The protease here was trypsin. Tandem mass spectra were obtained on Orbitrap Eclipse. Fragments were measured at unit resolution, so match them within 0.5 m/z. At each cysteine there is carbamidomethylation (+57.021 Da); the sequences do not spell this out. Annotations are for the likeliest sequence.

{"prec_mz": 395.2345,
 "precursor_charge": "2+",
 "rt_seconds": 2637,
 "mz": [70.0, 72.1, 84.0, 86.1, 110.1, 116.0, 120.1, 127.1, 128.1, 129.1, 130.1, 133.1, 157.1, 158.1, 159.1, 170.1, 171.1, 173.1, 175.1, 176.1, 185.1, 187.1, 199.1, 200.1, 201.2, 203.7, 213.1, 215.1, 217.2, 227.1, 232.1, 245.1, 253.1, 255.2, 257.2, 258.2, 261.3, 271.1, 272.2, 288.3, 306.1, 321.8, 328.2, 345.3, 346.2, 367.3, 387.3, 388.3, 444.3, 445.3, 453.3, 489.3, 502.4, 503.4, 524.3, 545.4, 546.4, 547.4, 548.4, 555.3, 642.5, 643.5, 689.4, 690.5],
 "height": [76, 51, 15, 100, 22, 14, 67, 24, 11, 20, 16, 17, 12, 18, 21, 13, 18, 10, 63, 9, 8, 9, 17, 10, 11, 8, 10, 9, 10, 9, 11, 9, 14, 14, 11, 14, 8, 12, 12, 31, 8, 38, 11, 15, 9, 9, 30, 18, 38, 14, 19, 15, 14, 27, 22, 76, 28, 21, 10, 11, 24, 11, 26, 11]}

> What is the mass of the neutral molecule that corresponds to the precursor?
The expression (m/z − 1.00728) × 2 evaluates to 788.454 Da.

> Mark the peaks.
| m/z | ion |
|---|---|
| 175.1 | y1 |
| 288.3 | y2 |
| 345.3 | y3 |
| 444.3 | y4 |
| 545.4 | y5 |
| 642.5 | y6 |
| 321.8 | y6 2+ |
| 245.1 | b2 |
| 346.2 | b3 |
| 502.4 | b5 |
| 157.1 | y1-H2O |
| 158.1 | y1-NH3 |
| 227.1 | b2-H2O |
| 217.2 | a2 |
| 328.2 | b3-H2O or y3-NH3 |
| 70.0 | imm. P |
| 72.1 | imm. V |
| 86.1 | imm. L/I |
| 546.4 | y5 isotope |
| 643.5 | y6 isotope |

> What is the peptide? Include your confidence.
FPTVGLR
Posterior probability: 99%
Runners-up: none

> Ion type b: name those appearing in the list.
b2, b3 and b5.

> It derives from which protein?
Uncharacterized protein (TGME49_225020, S8G5Q1), residues 528 to 534.